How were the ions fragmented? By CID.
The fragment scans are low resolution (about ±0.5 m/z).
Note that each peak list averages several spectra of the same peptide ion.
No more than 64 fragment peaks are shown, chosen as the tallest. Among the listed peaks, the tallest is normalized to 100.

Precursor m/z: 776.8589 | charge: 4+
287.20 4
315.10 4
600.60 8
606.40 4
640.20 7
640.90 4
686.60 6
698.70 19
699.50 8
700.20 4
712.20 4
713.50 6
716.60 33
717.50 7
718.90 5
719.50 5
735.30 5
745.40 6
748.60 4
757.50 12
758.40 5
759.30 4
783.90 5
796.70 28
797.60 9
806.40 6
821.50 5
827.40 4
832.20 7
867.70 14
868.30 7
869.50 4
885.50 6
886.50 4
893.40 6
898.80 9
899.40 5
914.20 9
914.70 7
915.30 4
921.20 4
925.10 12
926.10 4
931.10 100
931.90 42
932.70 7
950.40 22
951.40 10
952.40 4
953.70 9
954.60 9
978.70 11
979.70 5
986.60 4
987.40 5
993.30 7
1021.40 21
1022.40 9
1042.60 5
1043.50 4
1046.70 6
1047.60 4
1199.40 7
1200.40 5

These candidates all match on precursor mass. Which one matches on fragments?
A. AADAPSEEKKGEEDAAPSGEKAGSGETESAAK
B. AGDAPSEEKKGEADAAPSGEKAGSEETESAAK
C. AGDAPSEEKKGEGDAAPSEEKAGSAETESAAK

Option C, AGDAPSEEKKGEGDAAPSEEKAGSAETESAAK.

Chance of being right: 0.99
Explained peaks: 315.10 b4 | 606.40 y6 | 735.30 y7 | 757.50 b16^2 | 796.70 y16^2 or b17-H2O^2 | 806.40 y8 | 867.70 y18^2 or b27^3 | 868.30 b9-NH3 | 885.50 b9 | 886.50 b9 isotope | 893.40 y9 | 898.80 y27^3 | 914.20 b19^2 | 925.10 y19^2 | 931.10 y28^3 | 950.40 y10 | 951.40 y10 isotope | 953.70 y20^2 | 978.70 b20^2 | 1021.40 y11 | 1022.40 y11 isotope | 1046.70 y22^2 | 1199.40 b12 | 1200.40 b12 isotope